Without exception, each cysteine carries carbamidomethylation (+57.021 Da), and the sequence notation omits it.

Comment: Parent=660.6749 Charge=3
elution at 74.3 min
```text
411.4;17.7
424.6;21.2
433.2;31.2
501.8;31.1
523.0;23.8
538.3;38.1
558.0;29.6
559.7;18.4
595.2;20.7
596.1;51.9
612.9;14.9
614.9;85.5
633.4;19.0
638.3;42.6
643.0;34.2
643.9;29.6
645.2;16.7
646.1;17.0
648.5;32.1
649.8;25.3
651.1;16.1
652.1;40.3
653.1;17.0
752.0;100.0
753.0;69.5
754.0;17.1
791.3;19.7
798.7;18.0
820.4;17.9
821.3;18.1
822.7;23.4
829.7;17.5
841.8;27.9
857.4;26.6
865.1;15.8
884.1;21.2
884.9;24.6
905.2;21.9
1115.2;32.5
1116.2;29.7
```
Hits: {"IVLDYSVDPLINDSNFR": "high, 99%"}
Formula: C89H138N22O29; Calculated mass: 1979.0000 Da; Error: +1.4 ppm; Intensity explained: 46%; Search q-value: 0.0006
Peaks accounted for:
```text
411.4;17.7 "?"
424.6;21.2 "?"
433.2;31.2 "y_7²⁺"
501.8;31.1 "b_9²⁺"
523.0;23.8 "y_4"
538.3;38.1 "y_9²⁺"
558.0;29.6 "b_10²⁺"
559.7;18.4 "?"
595.2;20.7 "?"
596.1;51.9 "y_10²⁺"
612.9;14.9 "?"
614.9;85.5 "b_11²⁺"
633.4;19.0 "?"
638.3;42.6 "y_5"
643.0;34.2 "?"
643.9;29.6 "?"
645.2;16.7 "?"
646.1;17.0 "?"
648.5;32.1 "?"
649.8;25.3 "?"
651.1;16.1 "?"
652.1;40.3 "?"
653.1;17.0 "?"
752.0;100.0 "y_6"
753.0;69.5 "?"
754.0;17.1 "?"
791.3;19.7 "?"
798.7;18.0 "?"
820.4;17.9 "?"
821.3;18.1 "?"
822.7;23.4 "?"
829.7;17.5 "b_15²⁺"
841.8;27.9 "?"
857.4;26.6 "?"
865.1;15.8 "y_7"
884.1;21.2 "y_15²⁺"
884.9;24.6 "?"
905.2;21.9 "b_8"
1115.2;32.5 "b_10"
1116.2;29.7 "?"
```

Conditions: For digestion, trypsin was used. Spectra were acquired by CID fragmentation. Fragment tolerance: 0.5 m/z.